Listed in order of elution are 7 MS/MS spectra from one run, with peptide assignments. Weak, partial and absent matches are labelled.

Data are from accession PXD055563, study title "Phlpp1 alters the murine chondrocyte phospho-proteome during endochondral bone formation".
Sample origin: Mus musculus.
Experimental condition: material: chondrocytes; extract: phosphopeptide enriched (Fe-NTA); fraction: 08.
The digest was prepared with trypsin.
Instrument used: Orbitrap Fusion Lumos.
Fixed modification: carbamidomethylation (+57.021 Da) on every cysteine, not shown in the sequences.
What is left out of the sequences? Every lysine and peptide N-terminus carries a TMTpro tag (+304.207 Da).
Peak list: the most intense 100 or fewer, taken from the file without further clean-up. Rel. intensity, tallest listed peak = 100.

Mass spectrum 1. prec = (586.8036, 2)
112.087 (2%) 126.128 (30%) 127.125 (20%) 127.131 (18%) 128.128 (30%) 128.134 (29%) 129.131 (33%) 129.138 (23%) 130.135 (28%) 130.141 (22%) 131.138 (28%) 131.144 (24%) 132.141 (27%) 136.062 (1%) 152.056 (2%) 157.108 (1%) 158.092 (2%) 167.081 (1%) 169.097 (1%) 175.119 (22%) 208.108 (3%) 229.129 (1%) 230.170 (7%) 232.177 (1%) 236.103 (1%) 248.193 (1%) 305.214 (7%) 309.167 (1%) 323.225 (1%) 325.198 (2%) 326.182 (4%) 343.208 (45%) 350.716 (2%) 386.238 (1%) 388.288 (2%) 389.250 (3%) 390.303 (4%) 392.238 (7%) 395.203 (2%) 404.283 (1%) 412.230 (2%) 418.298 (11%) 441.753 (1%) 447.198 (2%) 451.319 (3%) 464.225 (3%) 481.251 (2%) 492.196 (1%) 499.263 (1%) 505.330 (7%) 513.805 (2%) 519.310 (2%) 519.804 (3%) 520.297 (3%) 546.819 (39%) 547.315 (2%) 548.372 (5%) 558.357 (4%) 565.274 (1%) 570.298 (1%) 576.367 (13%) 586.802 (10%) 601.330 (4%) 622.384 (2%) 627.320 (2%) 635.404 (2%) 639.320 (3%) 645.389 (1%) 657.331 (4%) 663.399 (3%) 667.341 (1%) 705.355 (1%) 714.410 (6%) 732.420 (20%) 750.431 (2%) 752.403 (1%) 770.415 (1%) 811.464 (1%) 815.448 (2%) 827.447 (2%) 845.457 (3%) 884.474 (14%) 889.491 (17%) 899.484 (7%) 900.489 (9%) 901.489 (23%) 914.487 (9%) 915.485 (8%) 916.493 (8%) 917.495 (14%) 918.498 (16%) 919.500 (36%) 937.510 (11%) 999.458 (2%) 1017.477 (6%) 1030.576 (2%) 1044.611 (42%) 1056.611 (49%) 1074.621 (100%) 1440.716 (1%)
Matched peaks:
ion	m/z
y1 +R	175.119
y3 +PA	343.208
b1 +L	418.298
b2 +S	505.330
b3 +A	576.367
b4 +S	663.399
y1-H2O	157.108
y1-NH3	158.092
y2-NH3	229.129
y3-H2O	325.198
y3-NH3	326.182
y4-H3PO4	412.230
y4-H2O	492.196
y5-H3PO4	499.263
y6-H3PO4	570.298
y7-H3PO4	657.331
b3-H2O	558.357
b4-H2O	645.389
b5-H3PO4	732.420
a1	390.303
a3	548.372
a4	635.404
p^2	586.802
R-NH3 immonium	112.087
whole tag	305.214
tag reporter	126.128
tag reporter	127.125
tag reporter	127.131
tag reporter	128.128
tag reporter	128.134
tag reporter	129.131
tag reporter	129.138
tag reporter	130.135
tag reporter	130.141
tag reporter	131.138
tag reporter	131.144
tag reporter	132.141
Best hit: LSASS[+79.9663]PAR
Reliability: 99%
Mass error: +0.3 ppm | Intensity explained: 49% | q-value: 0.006 | Source protein: DNA replication licensing factor MCM2 (Mcm2, P97310) | Species: Mus musculus

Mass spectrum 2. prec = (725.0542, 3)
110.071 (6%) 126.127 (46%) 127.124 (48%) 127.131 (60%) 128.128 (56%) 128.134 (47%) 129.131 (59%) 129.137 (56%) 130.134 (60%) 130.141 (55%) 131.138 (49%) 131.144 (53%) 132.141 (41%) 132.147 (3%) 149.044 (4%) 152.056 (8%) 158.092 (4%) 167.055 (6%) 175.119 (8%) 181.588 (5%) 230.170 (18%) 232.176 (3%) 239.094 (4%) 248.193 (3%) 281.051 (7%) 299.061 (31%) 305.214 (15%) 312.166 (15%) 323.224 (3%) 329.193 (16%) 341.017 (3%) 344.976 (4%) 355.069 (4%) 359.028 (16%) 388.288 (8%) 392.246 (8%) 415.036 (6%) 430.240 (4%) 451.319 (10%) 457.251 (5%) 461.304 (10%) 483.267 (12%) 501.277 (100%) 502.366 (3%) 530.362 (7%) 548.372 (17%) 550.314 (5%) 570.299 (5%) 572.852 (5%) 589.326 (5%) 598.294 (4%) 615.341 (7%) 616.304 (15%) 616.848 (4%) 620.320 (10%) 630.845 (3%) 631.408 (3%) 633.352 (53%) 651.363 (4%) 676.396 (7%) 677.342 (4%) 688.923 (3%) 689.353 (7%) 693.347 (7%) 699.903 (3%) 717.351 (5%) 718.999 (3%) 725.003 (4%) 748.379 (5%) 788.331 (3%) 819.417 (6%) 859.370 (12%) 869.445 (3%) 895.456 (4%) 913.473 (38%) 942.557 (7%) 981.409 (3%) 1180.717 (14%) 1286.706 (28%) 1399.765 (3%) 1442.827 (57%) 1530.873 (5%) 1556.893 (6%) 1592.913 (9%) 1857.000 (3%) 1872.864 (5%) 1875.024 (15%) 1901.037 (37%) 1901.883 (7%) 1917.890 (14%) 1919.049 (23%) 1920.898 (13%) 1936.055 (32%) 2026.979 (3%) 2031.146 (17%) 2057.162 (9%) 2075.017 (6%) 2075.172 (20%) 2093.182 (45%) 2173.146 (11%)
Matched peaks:
ion	m/z
y1 +R	175.119
y3 +PG	329.193
y4 +T	430.240
y5 +A	501.277
y6 +N[+0.9840]	616.304
b1 +S	392.246
b3 +GT	550.314
b4 +T	651.363
b6 +PK	1180.717
b8^2 +PV	688.923
y1-NH3	158.092
y3-NH3	312.166
y5-H2O	483.267
y6-H2O	598.294
y9-H3PO4	895.456
b4-H2O	633.352
p	2173.146
internal-TPK	631.408
whole tag	305.214
tag reporter	126.127
tag reporter	127.124
tag reporter	127.131
tag reporter	128.128
tag reporter	128.134
tag reporter	129.131
tag reporter	129.137
tag reporter	130.134
tag reporter	130.141
tag reporter	131.138
tag reporter	131.144
tag reporter	132.141
tag reporter	132.147
Best hit: SGTTPKPVT[+79.9663]N[+0.9840]ATPGR
Reliability: 90%
Mass error: -1.3 ppm | Intensity explained: 57%

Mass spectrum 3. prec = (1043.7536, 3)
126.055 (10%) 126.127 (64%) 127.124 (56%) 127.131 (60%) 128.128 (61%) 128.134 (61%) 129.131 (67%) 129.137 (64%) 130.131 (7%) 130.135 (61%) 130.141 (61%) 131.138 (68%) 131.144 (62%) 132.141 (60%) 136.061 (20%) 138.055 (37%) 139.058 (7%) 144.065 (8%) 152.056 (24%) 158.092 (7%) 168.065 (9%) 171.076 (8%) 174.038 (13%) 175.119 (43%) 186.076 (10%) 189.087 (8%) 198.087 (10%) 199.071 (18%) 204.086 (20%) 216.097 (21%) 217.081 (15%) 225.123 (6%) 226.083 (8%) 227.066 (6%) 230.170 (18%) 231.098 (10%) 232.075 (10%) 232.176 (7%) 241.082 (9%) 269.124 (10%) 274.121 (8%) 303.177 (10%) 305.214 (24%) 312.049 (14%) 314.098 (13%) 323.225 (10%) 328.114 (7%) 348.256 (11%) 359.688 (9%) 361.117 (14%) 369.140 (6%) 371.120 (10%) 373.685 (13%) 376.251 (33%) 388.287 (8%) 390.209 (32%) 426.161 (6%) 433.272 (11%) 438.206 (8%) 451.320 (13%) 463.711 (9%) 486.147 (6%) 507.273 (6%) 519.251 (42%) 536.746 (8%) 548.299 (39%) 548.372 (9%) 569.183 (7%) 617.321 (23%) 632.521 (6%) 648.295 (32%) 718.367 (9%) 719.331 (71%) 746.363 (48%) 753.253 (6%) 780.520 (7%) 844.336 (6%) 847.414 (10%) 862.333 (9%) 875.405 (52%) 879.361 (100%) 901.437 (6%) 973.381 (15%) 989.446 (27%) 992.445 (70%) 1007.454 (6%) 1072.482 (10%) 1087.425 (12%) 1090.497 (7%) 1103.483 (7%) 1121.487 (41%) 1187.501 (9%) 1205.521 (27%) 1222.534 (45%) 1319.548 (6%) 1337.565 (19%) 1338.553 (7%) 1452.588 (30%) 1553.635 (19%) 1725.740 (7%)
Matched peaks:
ion	m/z
y1 +R	175.119
y2 +Q	303.177
y3 +S	390.209
y4 +E	519.251
y5 +E	648.295
y6 +A	719.331
y7 +C	879.361
y8 +L	992.445
y9 +E	1121.487
y10 +T	1222.534
y11 +D	1337.565
y12 +D	1452.588
y13 +T	1553.635
b1 +A	376.251
b2 +G	433.272
b3 +D	548.299
b5 +S[+79.9663]E	844.336
b6 +E	973.381
b7 +N	1087.425
y1-NH3	158.092
y7-NH3	862.333
y9-H2O	1103.483
y11-H2O	1319.548
b4-H3PO4	617.321
b5-H3PO4	746.363
b6-H3PO4	875.405
b7-H3PO4	989.446
b8-H3PO4	1090.497
b9-H3PO4	1205.521
a1	348.256
internal-TD-CO	189.087
internal-NT-H2O	198.087
internal-TD-H2O	199.071
internal-NT	216.097
internal-TD	217.081
internal-TE	231.098
internal-CA	232.075
internal-LC	274.121
internal-CAE	361.117
whole tag	305.214
tag reporter	126.127
tag reporter	127.124
tag reporter	127.131
tag reporter	128.128
tag reporter	128.134
tag reporter	129.131
tag reporter	129.137
tag reporter	130.131
tag reporter	130.135
tag reporter	130.141
tag reporter	131.138
tag reporter	131.144
tag reporter	132.141
Best hit: AGDS[+79.9663]EENTDTGNTDDTELCAEESQR at M+1
Reliability: 99%
Intensity explained: 79% | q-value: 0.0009 | Source protein: Isoform 5 of Formin-1 (Fmn1, Q05860-5) | Species: Mus musculus

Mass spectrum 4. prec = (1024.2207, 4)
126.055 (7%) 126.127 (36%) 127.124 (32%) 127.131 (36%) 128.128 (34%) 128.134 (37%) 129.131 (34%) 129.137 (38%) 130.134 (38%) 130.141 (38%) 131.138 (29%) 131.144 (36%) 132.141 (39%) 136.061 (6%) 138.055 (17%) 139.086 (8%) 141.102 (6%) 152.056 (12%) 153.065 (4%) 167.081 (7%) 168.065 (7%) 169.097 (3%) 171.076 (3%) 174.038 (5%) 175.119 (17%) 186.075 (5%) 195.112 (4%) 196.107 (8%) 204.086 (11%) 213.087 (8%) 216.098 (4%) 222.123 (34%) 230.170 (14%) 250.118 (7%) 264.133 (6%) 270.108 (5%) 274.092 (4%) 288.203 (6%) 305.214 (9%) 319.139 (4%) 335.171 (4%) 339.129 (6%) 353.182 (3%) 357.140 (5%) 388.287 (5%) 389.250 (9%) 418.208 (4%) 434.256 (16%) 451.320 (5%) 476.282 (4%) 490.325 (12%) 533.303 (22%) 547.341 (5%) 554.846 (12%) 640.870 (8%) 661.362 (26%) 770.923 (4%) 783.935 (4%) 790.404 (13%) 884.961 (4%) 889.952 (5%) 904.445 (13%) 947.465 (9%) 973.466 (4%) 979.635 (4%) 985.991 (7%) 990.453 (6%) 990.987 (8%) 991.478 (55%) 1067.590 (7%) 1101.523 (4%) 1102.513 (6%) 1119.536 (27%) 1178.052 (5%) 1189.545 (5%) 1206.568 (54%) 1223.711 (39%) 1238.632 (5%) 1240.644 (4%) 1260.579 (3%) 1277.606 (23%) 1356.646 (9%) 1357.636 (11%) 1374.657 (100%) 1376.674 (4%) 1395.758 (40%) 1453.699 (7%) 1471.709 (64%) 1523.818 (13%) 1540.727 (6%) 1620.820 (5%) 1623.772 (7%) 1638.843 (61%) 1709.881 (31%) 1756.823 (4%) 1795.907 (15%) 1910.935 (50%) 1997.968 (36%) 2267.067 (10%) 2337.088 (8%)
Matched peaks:
ion	m/z
y1 +R	175.119
y2 +L	288.203
y3 +T	389.250
y4 +S	476.282
y5 +G	533.303
y6 +Q	661.362
y7 +E	790.404
y8 +N	904.445
y9 +S	991.478
y10 +Q	1119.536
y11 +S	1206.568
y12 +A	1277.606
y13 +P	1374.657
y14 +P	1471.709
b1 +E	434.256
b2 +I	547.341
b3 +K	979.635
b3^2	490.325
b4^2 +E	554.846
b5 +D	1223.711
b6^2 +G	640.870
b7 +D	1395.758
b8 +Q	1523.818
b9 +D	1638.843
b10 +A	1709.881
y9-H2O	973.466
y10-H2O	1101.523
y10-NH3	1102.513
y11-NH3	1189.545
y12-NH3	1260.579
y13-H2O	1356.646
y13-NH3	1357.636
y14-H2O	1453.699
y15-H2O	1540.727
b9-H2O	1620.820
b11-H2O^2	889.952
b12-H2O^2	947.465
b13-H2O^2	990.987
b17-H3PO4	2337.088
internal-PA-CO	141.102
internal-PA	169.097
internal-PP	195.112
internal-PN[+0.9840]	213.087
internal-SQ	216.098
internal-PN[+0.9840]G	270.108
internal-SPPA	353.182
internal-SPN[+0.9840]G	357.140
whole tag	305.214
tag reporter	126.127
tag reporter	127.124
tag reporter	127.131
tag reporter	128.128
tag reporter	128.134
tag reporter	129.131
tag reporter	129.137
tag reporter	130.134
tag reporter	130.141
tag reporter	131.138
tag reporter	131.144
tag reporter	132.141
Best hit: EIKEDGDQDASDSPN[+0.9840]GS[+79.9663]TSPPASQSNEQGSTLR
Reliability: 45%
Next best: EIKEDGDQDAS[+79.9663]DSPNGSTSPPASQSNEQGSTLR at M+1, 30%; EIKEDGDQDASDSPNGSTS[+79.9663]PPASQSNEQGSTLR at M+1, 10%; other, 15%
Source protein: Probable JmjC domain-containing histone demethylation protein 2C (Jmjd1c, Q69ZK6) | Species: Mus musculus

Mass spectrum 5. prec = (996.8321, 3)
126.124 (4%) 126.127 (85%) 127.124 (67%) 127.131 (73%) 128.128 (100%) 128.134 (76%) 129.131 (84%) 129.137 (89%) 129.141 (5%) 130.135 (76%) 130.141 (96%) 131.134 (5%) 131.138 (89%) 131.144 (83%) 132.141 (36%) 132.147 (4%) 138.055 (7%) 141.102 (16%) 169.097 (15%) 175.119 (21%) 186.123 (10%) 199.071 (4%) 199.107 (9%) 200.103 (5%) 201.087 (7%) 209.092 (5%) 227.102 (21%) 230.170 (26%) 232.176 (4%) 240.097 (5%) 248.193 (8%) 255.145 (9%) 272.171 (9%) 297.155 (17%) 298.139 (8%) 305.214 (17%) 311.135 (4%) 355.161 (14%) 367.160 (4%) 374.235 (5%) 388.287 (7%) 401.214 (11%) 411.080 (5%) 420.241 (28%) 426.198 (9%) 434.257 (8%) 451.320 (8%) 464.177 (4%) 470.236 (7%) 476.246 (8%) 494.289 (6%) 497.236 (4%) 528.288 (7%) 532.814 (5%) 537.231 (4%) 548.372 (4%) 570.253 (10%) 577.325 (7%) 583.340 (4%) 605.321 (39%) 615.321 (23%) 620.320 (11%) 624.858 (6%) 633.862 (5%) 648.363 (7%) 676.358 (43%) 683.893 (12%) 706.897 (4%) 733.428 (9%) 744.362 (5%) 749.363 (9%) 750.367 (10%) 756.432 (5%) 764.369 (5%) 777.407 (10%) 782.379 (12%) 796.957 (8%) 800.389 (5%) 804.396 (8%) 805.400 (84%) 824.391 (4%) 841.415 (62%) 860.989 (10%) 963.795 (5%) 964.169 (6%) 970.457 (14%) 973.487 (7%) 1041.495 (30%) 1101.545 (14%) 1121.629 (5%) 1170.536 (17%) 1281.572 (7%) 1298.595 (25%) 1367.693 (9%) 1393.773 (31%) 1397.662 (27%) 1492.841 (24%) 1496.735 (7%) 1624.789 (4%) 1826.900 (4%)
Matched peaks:
ion	m/z
y1 +R	175.119
y2 +P	272.171
y5 +GAQ	528.288
y6 +S	615.321
y7 +E	744.362
y8 +P	841.415
y9 +E	970.457
y10 +A	1041.495
y11 +E	1170.536
y12 +Q	1298.595
y13 +V	1397.662
y14 +V	1496.735
y15 +Q	1624.789
y17 +TT	1826.900
y2-NH3	255.145
y8-NH3	824.391
y12-NH3	1281.572
b4-H3PO4^2	532.814
b5-H3PO4^2	583.340
b6-H3PO4^2	633.862
b9-H3PO4^2	796.957
b10-H3PO4^2	860.989
p-H3PO4^3	964.169
internal-AQP	297.155
internal-AEP	298.139
internal-PESGAQ	570.253
whole tag	305.214
tag reporter	126.124
tag reporter	126.127
tag reporter	127.124
tag reporter	127.131
tag reporter	128.128
tag reporter	128.134
tag reporter	129.131
tag reporter	129.137
tag reporter	129.141
tag reporter	130.135
tag reporter	130.141
tag reporter	131.134
tag reporter	131.138
tag reporter	131.144
tag reporter	132.141
tag reporter	132.147
Best hit: S[+79.9663]EKETTQVVQEAEPESGAQPR
Reliability: 99%
Mass error: +0.4 ppm | Intensity explained: 67% | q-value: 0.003 | Source protein: Protein PRRC2C (Prrc2c, Q3TLH4) | Species: Mus musculus

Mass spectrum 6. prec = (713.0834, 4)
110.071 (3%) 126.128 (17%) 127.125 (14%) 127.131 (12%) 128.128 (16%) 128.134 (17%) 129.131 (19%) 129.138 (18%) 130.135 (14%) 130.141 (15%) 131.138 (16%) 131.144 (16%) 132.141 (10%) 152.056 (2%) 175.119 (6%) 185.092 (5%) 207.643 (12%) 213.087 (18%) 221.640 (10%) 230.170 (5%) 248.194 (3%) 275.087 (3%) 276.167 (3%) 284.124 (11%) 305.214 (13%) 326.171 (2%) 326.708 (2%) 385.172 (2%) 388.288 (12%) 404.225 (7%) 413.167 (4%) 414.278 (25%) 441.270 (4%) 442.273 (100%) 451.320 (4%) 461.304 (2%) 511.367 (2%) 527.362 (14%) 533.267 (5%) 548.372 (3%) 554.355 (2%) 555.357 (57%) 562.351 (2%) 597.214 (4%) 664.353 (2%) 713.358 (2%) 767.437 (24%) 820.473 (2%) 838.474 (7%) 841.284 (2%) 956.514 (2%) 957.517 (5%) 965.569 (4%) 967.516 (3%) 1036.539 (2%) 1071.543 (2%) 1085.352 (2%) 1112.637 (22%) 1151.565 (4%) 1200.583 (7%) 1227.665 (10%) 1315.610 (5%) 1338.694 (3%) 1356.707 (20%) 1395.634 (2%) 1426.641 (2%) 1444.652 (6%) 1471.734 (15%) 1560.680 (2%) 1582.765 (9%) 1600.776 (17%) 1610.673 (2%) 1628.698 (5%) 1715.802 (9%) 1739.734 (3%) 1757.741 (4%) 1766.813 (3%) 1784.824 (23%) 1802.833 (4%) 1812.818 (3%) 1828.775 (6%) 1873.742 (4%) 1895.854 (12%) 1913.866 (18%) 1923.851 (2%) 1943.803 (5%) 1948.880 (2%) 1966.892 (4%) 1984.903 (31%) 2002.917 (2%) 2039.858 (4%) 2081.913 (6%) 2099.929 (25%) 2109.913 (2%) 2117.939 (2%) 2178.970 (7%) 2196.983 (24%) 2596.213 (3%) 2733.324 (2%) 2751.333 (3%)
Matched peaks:
ion	m/z
y1 +R	175.119
y2 +T	276.167
y3 +Q	404.225
y4 +E	533.267
y5 +K	965.569
y6 +F	1112.637
y7 +D	1227.665
y8 +E	1356.707
y9 +D	1471.734
y10 +E	1600.776
y11 +D	1715.802
b1 +H	442.273
b1^2	221.640
b2 +L	555.357
b3^2 +P	326.708
b4 +D	767.437
b5 +A	838.474
b6 +E	967.516
y8-H2O	1338.694
y10-H2O	1582.765
y12-H3PO4	1784.824
y13-H3PO4	1913.866
y14-H3PO4	1984.903
y15-H3PO4	2099.929
y16-H3PO4	2196.983
b7-H3PO4	1036.539
b8-H3PO4	1151.565
b10-H3PO4	1395.634
a1	414.278
a2	527.362
internal-PD-CO	185.092
internal-PD	213.087
internal-PDA	284.124
internal-LPD	326.171
internal-PDAE	413.167
internal-KE	562.351
H immonium	110.071
whole tag	305.214
tag reporter	126.128
tag reporter	127.125
tag reporter	127.131
tag reporter	128.128
tag reporter	128.134
tag reporter	129.131
tag reporter	129.138
tag reporter	130.135
tag reporter	130.141
tag reporter	131.138
tag reporter	131.144
tag reporter	132.141
Best hit: HLPDAES[+79.9663]DEDEDFKEQTR
Reliability: 99%
Mass error: -0.2 ppm | Intensity explained: 80% | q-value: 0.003 | Source protein: Septin-2 (Septin2, P42208) | Species: Mus musculus

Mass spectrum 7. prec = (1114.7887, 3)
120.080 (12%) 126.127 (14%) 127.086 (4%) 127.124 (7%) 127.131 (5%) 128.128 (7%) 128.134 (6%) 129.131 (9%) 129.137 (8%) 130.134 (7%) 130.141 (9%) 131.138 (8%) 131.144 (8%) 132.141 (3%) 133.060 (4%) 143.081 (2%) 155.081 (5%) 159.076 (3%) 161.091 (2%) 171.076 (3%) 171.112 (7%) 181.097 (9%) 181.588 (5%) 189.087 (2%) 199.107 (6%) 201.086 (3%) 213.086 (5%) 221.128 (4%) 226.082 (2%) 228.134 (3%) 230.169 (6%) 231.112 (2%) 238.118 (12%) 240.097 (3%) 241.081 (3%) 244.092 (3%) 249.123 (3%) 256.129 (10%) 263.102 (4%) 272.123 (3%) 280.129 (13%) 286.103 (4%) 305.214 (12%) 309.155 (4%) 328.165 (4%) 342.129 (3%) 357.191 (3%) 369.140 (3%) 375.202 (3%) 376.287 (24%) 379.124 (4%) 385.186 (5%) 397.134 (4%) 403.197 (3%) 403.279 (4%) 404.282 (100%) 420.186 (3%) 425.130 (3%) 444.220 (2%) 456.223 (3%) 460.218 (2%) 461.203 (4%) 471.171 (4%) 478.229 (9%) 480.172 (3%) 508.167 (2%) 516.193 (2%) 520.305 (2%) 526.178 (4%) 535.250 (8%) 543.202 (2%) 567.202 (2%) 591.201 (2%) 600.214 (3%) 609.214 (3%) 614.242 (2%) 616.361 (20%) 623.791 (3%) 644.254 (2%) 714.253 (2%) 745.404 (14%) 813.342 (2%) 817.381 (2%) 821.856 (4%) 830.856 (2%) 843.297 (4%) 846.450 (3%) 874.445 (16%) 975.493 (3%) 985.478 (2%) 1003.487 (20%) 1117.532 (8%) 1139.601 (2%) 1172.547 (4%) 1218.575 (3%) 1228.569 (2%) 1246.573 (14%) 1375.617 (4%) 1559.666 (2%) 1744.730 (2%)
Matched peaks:
ion	m/z
y2 +FN	280.129
y4 +PT	478.229
y5 +G	535.250
b1 +V	404.282
b3 +PD	616.361
b4 +E	745.404
b5 +E	874.445
b6 +E	1003.487
b7 +N	1117.532
b8 +E	1246.573
b9 +E	1375.617
y2-NH3	263.102
y4-H2O	460.218
y4-NH3	461.203
b6-H2O	985.478
b8-H2O	1228.569
b11-H3PO4	1559.666
a1	376.287
a5	846.450
a6	975.493
a8	1218.575
internal-GP-CO	127.086
internal-AA	143.081
internal-GP	155.081
internal-SA	159.076
internal-TS-CO	161.091
internal-TS-H2O	171.076
internal-PT-CO	171.112
internal-PT-H2O	181.097
internal-TS	189.087
internal-PT	199.107
internal-AE	201.086
internal-PD	213.086
internal-TF-CO	221.128
internal-EN-H2O	226.082
internal-TF-H2O	231.112
internal-GPT-H2O	238.118
internal-EN	244.092
internal-TF	249.123
internal-GPT	256.129
internal-AAE	272.123
internal-PDE	342.129
internal-GPTF	403.197
internal-PDEE	471.171
internal-PDEEE	600.214
internal-PDEEEN	714.253
F immonium	120.080
whole tag	305.214
tag reporter	126.127
tag reporter	127.124
tag reporter	127.131
tag reporter	128.128
tag reporter	128.134
tag reporter	129.131
tag reporter	129.137
tag reporter	130.134
tag reporter	130.141
tag reporter	131.138
tag reporter	131.144
tag reporter	132.141
Best hit: VPDEEENEES[+79.9663]DTETSTSDSAAEAGPTFN
Reliability: 45%
Next best: VPDEEENEESDT[+79.9663]ETSTSDSAAEAGPTFN, 10%; VPDEEENEESDTETSTSDS[+79.9663]AAEAGPTFN, 10%; VPDEEENEESDTETSTS[+79.9663]DSAAEAGPTFN, 10%; other, 25%
Same sequence; the site is what is uncertain.